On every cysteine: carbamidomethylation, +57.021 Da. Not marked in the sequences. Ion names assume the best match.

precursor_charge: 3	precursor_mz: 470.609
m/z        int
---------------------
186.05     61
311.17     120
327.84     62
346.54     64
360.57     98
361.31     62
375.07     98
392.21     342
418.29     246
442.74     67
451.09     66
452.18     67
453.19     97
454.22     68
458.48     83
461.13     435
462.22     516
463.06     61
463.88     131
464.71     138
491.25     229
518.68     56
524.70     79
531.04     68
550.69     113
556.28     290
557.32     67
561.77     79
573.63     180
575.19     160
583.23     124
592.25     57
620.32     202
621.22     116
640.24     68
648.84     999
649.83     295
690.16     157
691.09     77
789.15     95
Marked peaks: {"375.07": "y3+ +SLR", "462.22": "y4+ +S", "575.19": "y5+ +I", "690.16": "y6+ +D", "556.28": "y10++", "620.32": "y11++ +K", "648.84": "y12++ +G", "311.17": "b6++", "360.57": "b7++ +V", "418.29": "b8++ +D", "518.68": "b10++ +IS", "561.77": "b11++ +S", "464.71": "precursor-H2O+++", "463.06": "y4+ isotope", "691.09": "y6+ isotope"}
Likeliest peptide: IGKPPQVDISSLR
Posterior probability: 99%
Calculated monoisotopic mass: 1408.8038 Da
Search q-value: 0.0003

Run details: Proteolysis: trypsin. The peptide ions were fragmented by CID. Low-resolution MS/MS; allow 0.5 m/z on fragment masses.